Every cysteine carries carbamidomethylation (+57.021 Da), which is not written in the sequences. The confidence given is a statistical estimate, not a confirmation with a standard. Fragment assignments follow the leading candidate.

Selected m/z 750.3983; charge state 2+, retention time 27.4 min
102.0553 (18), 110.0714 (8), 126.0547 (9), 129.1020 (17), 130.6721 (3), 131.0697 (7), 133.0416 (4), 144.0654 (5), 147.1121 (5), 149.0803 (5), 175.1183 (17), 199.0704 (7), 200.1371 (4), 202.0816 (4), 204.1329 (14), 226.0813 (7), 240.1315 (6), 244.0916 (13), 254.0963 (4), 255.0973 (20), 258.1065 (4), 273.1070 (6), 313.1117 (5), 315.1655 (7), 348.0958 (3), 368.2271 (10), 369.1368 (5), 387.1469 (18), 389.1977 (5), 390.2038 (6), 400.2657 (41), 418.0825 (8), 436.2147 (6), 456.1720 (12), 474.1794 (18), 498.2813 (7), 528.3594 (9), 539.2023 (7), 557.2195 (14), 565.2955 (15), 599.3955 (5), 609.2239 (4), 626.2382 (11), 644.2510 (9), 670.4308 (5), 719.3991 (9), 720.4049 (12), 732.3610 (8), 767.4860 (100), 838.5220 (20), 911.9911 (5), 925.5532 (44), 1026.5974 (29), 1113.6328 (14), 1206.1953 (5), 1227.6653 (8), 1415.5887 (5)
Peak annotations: 175.1183 [y1], 400.2657 [y3], 528.3594 [y4], 599.3955 [y5], 670.4308 [y6], 767.4860 [y7], 838.5220 [y8], 925.5532 [y9], 1026.5974 [y10], 1113.6328 [y11], 1227.6653 [y12], 144.0654 [b1], 273.1070 [b2], 387.1469 [b3], 474.1794 [b4], 255.0973 [b2-H2O], 369.1368 [b3-H2O], 456.1720 [b4-H2O], 557.2195 [b5-H2O], 644.2510 [b6-H2O], 200.1371 [internal-AK], 202.0816 [internal-NS], 226.0813 [internal-EN-H2O], 240.1315 [internal-APA], 244.0916 [internal-EN], 368.2271 [internal-PAAK], 102.0553 [imm. E]
What it could be:
- [Acetyl]-TENSTSAPAAKPKR 90%
Elemental formula: C62H106N20O23 | Theoretical neutral mass: 1498.7740 Da | Precursor error: +5.4 ppm | Share of listed intensity explained: 68% | Protein: Histone H1.0 (H1-0, P07305) | Position in protein: 2-15 | Species: Homo sapiens | Precursor neutral mass: 1498.782 Da

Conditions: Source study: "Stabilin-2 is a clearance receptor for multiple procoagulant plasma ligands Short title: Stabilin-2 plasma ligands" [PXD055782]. Sample: Homo sapiens. The sample: material: cultured cells incubated with human plasma; treatment: human plasma and biotin (TurboID proximity labeling); extract: streptavidin pull-down of biotinylated proteins. Digestion enzyme: trypsin. Fragmentation was carried out by HCD, with Q Exactive as the instrument.